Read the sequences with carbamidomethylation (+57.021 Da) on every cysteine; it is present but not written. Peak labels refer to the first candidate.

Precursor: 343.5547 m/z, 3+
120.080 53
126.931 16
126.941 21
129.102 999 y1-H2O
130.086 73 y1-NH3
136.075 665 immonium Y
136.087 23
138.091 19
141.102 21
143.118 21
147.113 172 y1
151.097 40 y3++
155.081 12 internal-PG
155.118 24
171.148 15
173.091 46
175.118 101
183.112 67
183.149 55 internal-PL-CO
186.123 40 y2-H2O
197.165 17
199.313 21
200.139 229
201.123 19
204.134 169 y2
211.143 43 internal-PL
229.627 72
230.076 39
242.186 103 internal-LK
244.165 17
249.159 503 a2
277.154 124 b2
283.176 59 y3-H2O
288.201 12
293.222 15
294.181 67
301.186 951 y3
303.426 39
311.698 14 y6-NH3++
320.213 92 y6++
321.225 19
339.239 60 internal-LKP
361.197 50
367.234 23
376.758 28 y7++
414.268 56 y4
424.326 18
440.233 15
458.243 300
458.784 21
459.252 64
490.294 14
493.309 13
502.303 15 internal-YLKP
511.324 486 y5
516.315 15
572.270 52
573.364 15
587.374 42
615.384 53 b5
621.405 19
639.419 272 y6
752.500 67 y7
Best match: IYLKPLPGK
ID confidence: confident
Modified residues: none
Elemental formula: C51H85N11O11
Explained intensity: 76%
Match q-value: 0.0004
Precursor neutral mass: 1027.642 Da
Specificity: one end was not made by the enzyme
Residues the ladder does not order: I1-Y2

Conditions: Proteins were digested with trypsin. Fragmented by HCD.